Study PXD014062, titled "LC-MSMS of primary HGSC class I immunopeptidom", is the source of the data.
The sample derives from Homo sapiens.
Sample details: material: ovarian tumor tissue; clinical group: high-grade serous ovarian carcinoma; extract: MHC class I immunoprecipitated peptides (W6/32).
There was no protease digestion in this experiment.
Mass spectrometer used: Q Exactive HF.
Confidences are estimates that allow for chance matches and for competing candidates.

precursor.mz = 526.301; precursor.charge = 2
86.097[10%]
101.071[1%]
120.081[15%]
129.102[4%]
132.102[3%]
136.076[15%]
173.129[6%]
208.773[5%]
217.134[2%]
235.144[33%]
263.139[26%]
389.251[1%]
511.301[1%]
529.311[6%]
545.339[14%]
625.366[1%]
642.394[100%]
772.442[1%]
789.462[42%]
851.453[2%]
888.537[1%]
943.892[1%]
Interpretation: YVFPGVTRL (99%)
Formula: C51H78N12O12 | Cleavages seen: 6 of 8 | Protein: Speriolin-like protein (SPATC1L, Q9H0A9) | Organism: Homo sapiens
Ions assigned: [(86.097, "imm L/I"), (120.081, "imm F"), (132.102, "y1"), (136.076, "imm Y"), (235.144, "a2"), (263.139, "b2"), (389.251, "y3"), (511.301, "internal PGVTR"), (545.339, "y5"), (625.366, "y6-NH3"), (642.394, "y6"), (772.442, "y7-NH3"), (789.462, "y7"), (888.537, "y8")]